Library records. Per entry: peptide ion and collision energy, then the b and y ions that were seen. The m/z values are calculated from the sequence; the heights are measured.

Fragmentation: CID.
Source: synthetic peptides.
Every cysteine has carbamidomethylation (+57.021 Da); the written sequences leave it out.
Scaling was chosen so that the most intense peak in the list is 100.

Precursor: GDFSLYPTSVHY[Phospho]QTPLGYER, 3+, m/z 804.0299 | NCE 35
367.695|1 <y6++>
407.156|2 <b4>
520.240|9 <b5>
524.246|2 <y4>
637.330|2 <y5>
672.293|2 <y10++>
683.304|15 <b6>
721.827|2 <y11++>
734.383|6 <y6>
765.343|2 <y12++>
780.356|1 <b7>
788.329|2 <b13++>
815.867|2 <y13++>
835.431|2 <y7>
838.853|4 <b14++>
864.393|98 <y14++>
945.925|100 <y15++>
1002.467|18 <y16++>
1045.983|17 <y17++>
1119.517|2 <y18++>

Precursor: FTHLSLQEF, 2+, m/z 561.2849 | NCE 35
166.086|15 <y1>
293.653|8 <b5++>
295.129|14 <y2>
386.182|5 <b3>
414.224|9 <b7++>
423.187|22 <y3>
478.745|100 <b8++>
487.751|7 <y8++>
499.266|11 <b4>
536.271|15 <y4>
586.298|11 <b5>
623.304|5 <y5>
699.382|26 <b6>
736.388|3 <y6>
827.441|81 <b7>
873.446|1 <y7>
956.484|53 <b8>
974.494|1 <y8>

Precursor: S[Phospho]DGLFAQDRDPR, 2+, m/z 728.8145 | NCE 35
272.172|100 <y2>
340.054|2 <b3>
387.199|1 <y3>
502.749|3 <y8++>
543.300|6 <y4>
559.291|1 <y9++>
587.802|23 <y10++>
600.207|1 <b5>
645.315|7 <y11++>
671.244|4 <b6>
914.329|2 <b8>
1070.430|2 <b9>
1185.457|92 <b10>

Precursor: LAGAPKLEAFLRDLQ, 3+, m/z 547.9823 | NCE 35
185.128|2 <b2>
390.734|1 <b8++>
431.743|1 <y7++>
499.787|1 <b10++>
531.289|100 <y4>
538.335|1 <b6>
644.373|2 <y5>
665.380|8 <y11++>
691.893|2 <b13++>
700.898|1 <y12++>
729.409|31 <y13++>
748.435|10 <b14++>
764.928|5 <y14++>
780.461|2 <b8>
851.499|1 <b9>

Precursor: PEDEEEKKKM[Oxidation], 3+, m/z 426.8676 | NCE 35
166.053|18 <y1>
227.103|12 <b2>
275.673|19 <y4++>
294.148|7 <y2>
340.194|49 <y5++>
342.130|25 <b3>
404.715|32 <y6++>
422.243|6 <y3>
469.237|24 <y7++>
471.172|15 <b4>
493.227|6 <b8++>
526.750|78 <y8++>
550.338|10 <y4>
557.275|60 <b9++>
591.271|100 <y9++>
600.215|28 <b5>
679.381|1 <y5>
729.257|9 <b6>

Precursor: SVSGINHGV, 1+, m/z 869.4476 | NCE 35
312.167|21 <y3>
426.210|33 <y4>
539.294|5 <y5>
558.288|2 <b6>
596.315|20 <y6>
683.347|63 <y7>
695.347|100 <b7>
752.369|47 <b8>
782.416|3 <y8>